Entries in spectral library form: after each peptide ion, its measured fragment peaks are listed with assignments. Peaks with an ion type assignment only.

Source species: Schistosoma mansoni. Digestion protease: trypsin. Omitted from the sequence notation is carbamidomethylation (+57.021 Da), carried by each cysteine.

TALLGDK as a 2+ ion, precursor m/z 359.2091
<peaks>
• 74.061 — 44 a1+
• 84.081 — 34 Imm-K-NH3
• 86.097 — 100 Imm-L/I
• 129.102 — 37 y1-H2O+
• 130.086 — 24 y1-NH3+
• 145.097 — 33 a2+
• 147.113 — 41 y1+
• 155.081 — 4 b2-H2O+
• 173.092 — 13 b2+
• 262.139 — 6 y2+
• 286.141 — 2 int(LGD)
• 319.161 — 16 y3+
• 432.245 — 13 y4+
• 545.330 — 8 y5+
• 616.367 — 3 y6+
</peaks>
Posterior probability: 99%

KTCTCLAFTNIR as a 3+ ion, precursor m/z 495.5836
<peaks>
• 112.087 — 10 Imm-R-NH3
• 120.081 — 100 Imm-F
• 133.043 — 12 Imm-C(cam)
• 175.119 — 73 y1+
• 288.203 — 13 y2+
• 503.293 — 20 y4+
• 650.361 — 29 y5+
• 651.257 — 9 b5+
• 704.376 — 7 y6-NH3+
• 721.401 — 13 y6+
</peaks>
Posterior probability: 99%